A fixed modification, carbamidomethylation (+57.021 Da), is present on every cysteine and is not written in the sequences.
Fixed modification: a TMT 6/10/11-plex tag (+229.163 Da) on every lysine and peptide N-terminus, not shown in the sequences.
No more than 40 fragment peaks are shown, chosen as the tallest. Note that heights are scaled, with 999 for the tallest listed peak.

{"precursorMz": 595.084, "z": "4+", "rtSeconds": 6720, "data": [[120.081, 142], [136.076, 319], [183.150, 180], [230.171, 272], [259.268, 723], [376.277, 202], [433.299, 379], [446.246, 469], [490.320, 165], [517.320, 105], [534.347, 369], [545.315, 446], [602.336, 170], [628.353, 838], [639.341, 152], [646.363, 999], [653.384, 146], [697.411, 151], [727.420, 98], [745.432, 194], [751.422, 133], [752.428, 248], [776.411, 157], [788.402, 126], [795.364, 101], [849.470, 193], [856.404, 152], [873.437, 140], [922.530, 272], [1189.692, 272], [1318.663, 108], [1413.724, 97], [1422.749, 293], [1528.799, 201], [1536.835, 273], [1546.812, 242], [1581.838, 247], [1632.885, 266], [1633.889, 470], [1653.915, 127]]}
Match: SEVTVPLETLFNVYTGK with a sodium ion in place of a proton (+21.982 Da); the site is not settled (confidence 0.90)
Source protein: Uncharacterized protein YqfD (yqfD, P54469)
Assignments:
120.081	imm(F)
136.076	imm(Y)
230.171	intact tag
376.277	y1
433.299	y2
446.246	b2
517.320	a3
534.347	y3
545.315	b3
628.353	b4-H2O
646.363	b4
697.411	y4
727.420	b5-H2O
745.432	b5
1422.749	y10
1581.838	b12
1632.885	y12
1633.889	y12 M+1

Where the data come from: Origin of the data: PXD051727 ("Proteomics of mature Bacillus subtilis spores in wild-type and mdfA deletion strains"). The biological source of the sample is Bacillus subtilis PY79. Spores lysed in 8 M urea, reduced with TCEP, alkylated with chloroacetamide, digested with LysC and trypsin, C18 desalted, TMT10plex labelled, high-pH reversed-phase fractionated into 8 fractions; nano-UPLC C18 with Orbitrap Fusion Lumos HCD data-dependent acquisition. Sample details: strain: PY79; material: mature spores; extract: high pH reversed-phase peptide fraction; fraction: 6. Cleaved with trypsin.